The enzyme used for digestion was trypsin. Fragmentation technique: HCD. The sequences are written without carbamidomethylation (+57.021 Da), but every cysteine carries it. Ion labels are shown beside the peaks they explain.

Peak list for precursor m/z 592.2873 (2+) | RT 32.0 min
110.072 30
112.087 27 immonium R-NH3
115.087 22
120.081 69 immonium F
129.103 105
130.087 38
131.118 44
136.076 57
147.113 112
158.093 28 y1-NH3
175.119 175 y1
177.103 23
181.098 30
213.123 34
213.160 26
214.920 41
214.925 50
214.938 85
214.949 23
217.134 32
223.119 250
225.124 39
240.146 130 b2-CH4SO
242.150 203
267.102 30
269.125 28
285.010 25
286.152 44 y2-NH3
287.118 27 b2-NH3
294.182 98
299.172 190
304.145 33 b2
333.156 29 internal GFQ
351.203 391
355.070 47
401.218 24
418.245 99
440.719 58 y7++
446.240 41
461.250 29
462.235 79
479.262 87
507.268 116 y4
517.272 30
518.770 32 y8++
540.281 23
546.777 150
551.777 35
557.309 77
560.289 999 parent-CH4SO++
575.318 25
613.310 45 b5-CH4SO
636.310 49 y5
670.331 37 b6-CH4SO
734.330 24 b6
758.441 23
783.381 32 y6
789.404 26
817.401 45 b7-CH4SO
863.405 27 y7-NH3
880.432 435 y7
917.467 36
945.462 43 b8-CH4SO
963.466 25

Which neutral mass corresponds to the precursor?
The value is 1182.560 Da, the product of (m/z − 1.00728) and 2.

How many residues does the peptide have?
A total of 9 residues.

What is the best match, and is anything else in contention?
M[+15.9949]RPFEGFQR (0.99)

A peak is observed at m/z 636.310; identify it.
The ion at m/z 636.310 is y5, corresponding to the last 5 residues (EGFQR), charge 1+.